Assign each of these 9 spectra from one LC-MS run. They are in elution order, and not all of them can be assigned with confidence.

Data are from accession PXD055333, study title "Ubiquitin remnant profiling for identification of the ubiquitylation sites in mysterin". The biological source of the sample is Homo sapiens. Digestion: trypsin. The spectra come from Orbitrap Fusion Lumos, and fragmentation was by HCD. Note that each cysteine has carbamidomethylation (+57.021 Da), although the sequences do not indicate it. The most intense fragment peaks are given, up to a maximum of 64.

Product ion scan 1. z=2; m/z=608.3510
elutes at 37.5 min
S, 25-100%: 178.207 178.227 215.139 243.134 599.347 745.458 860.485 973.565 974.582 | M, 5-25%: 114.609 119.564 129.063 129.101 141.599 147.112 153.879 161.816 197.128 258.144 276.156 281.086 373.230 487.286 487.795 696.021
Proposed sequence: EILDKK[GG]VEK
Certainty: 55%
Runners-up: EILDK[GG]KVEK (45%)
Explained peaks (first sequence):
y(1)-H2O: 129.101
y(1): 147.112
a(2): 215.139
b(2): 243.134
y(2)-H2O: 258.144
y(2): 276.156
y(5)^2: 373.230
y(7)^2: 487.286
b(5): 599.347
y(5): 745.458
y(6): 860.485
y(7): 973.565

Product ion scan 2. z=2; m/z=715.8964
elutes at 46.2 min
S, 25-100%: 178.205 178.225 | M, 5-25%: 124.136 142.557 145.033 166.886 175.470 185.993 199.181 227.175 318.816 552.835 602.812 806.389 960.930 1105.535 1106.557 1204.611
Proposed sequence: LLVGK[GG]SASVDAEK
Certainty: 90%
Mods: a diglycine remnant of ubiquitin on K5 | Formula: C61H107N17O22 | Backbone bonds with an ion: 3 of 12
Explained peaks:
a(2): 199.181
b(2): 227.175
y(11)^2: 602.812
y(8): 806.389
y(10): 1105.535
y(11): 1204.611

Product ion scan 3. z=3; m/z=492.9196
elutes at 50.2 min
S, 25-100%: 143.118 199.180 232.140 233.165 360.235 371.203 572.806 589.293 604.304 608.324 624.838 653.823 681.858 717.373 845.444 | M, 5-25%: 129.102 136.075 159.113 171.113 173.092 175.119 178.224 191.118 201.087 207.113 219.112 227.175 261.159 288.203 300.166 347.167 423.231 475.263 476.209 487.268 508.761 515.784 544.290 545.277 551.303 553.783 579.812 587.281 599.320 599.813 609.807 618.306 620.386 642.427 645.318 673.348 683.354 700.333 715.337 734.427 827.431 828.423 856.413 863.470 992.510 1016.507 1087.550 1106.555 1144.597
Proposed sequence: GLAENEENKGFLR
Certainty: 99%
Mods: none | Formula: C63H101N19O22 | Backbone bonds with an ion: 9 of 12 | Protein's organism: Homo sapiens
Explained peaks:
a(2): 143.118
b(2): 171.113
y(1): 175.119
y(2): 288.203
int. NKG: 300.166
y(7)-H2O^2: 423.231
y(4)-NH3: 475.263
y(9)^2: 553.783
y(10)^2: 618.306
y(5): 620.386
y(11)^2: 653.823
y(6): 734.427
y(7): 863.470
y(8): 992.510
y(9): 1106.555

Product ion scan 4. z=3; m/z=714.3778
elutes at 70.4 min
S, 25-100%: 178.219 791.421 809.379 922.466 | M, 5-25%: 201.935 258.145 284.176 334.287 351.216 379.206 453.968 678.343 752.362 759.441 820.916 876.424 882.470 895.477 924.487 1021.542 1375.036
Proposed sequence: ALGHPAMLSK[GG]VLGGSFADQK
Certainty: 90%
Mods: a diglycine remnant of ubiquitin on K10 | Formula: C94H153N27O28S | Backbone bonds with an ion: 7 of 19 | Protein's organism: Homo sapiens
Explained peaks:
y(2)-NH3: 258.145
a(4): 351.216
b(4): 379.206
b(7): 678.343
y(7): 752.362
b(8): 791.421
y(8): 809.379
y(9): 922.466
y(10): 1021.542

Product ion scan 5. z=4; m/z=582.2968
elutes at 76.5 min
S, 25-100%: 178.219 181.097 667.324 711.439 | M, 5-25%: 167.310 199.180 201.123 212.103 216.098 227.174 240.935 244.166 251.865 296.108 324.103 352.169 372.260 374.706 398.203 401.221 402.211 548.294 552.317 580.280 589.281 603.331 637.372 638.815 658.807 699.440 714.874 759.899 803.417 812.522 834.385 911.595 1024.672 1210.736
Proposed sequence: FGFLTVTNLGVENMNHYK[GG]K
Certainty: 80%
Runners-up: FGFLTVTNLGVENMNHYKK[GG] (10%)
Protein's organism: Homo sapiens
Explained peaks (first sequence):
b(3): 352.169
y(5)^2: 402.211
b(5)-H2O: 548.294
y(3): 552.317
y(8)-H2O^2: 580.280
y(8)^2: 589.281
y(9)^2: 638.815
y(10)-NH3^2: 658.807
y(10)^2: 667.324
y(11)-H2O^2: 714.874
y(5): 803.417

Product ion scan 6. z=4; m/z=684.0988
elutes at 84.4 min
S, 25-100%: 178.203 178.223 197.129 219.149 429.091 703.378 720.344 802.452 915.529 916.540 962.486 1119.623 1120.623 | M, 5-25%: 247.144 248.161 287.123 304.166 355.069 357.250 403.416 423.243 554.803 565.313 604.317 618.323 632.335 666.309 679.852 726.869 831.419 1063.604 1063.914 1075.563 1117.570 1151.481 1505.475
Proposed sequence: QIDSVNHINLFFTELK[GG]EEDVTK
Certainty: 90%
Mods: a diglycine remnant of ubiquitin on K16 | Formula: C121H189N31O41 | Backbone bonds with an ion: 6 of 21 | Protein's organism: Homo sapiens
Explained peaks:
y(2): 248.161
b(11)-H2O^2: 632.335
parent-NH3^4: 679.852
y(6): 720.344
y(11)^2: 726.869
y(20)^3: 831.419
y(7): 962.486
y(8): 1075.563
b(10)-NH3: 1117.570
Likely interfering peptide: FVGFIVVSCPLK (2+, m/z 683.38): b(2) 247.144, b(3) 304.166, y(3) 357.250, y(5) 604.317, y(7) 802.452, y(10) 1119.623

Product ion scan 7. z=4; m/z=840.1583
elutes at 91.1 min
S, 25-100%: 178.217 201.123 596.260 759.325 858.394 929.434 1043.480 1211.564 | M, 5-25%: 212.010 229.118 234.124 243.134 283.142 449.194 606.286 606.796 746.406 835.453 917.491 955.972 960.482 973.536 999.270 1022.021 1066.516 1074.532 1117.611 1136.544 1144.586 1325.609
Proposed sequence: VENFEAAVHFYGK[GG]AIELNPANAVYFCNR
Certainty: 90%
Mods: a diglycine remnant of ubiquitin on K13 | Formula: C152H221N41O44S | Backbone bonds with an ion: 9 of 27 | Protein's organism: Homo sapiens
Explained peaks:
a(2): 201.123
b(2): 229.118
int. IE: 243.134
int. NPA: 283.142
y(3): 449.194
y(4): 596.260
y(10)^2: 606.286
y(5): 759.325
y(6): 858.394
y(7): 929.434
y(8): 1043.480
y(10): 1211.564
y(11): 1325.609

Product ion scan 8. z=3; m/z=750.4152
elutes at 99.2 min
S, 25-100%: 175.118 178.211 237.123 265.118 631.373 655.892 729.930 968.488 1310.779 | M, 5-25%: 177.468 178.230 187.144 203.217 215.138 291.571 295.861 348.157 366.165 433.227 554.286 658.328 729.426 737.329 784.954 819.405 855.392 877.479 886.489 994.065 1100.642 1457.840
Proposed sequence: TYTIANQFPLNK[GG]LTELLR
Certainty: 90%
Mods: a diglycine remnant of ubiquitin on K12 | Formula: C102H165N27O30 | Backbone bonds with an ion: 7 of 17 | Protein's organism: Homo sapiens
Explained peaks:
y(1): 175.118
int. TI-CO: 187.144
int. TI: 215.138
a(2): 237.123
b(2): 265.118
b(3)-H2O: 348.157
b(3): 366.165
y(5): 631.373
y(10)^2: 655.892
y(11)^2: 729.426
y(12)-NH3^2: 784.954
y(14)-NH3^2: 877.479
y(8): 1100.642
y(10): 1310.779
y(11): 1457.840

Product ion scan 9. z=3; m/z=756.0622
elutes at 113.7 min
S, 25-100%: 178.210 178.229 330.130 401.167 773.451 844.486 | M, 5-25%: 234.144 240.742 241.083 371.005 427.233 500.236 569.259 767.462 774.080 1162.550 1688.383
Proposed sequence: [Acetyl]-TDAAVSFAK[GG]DFLAGGVAAAISK
Certainty: 90%
Mods: acetylation on the N-terminus and a diglycine remnant of ubiquitin on K9 | Formula: C101H160N26O33 | Backbone bonds with an ion: 6 of 21 | Protein's organism: Homo sapiens
Explained peaks:
y(2): 234.144
b(2)-H2O: 241.083
b(3): 330.130
b(4): 401.167
b(5): 500.236
b(6)-H2O: 569.259
y(9): 773.451
y(10): 844.486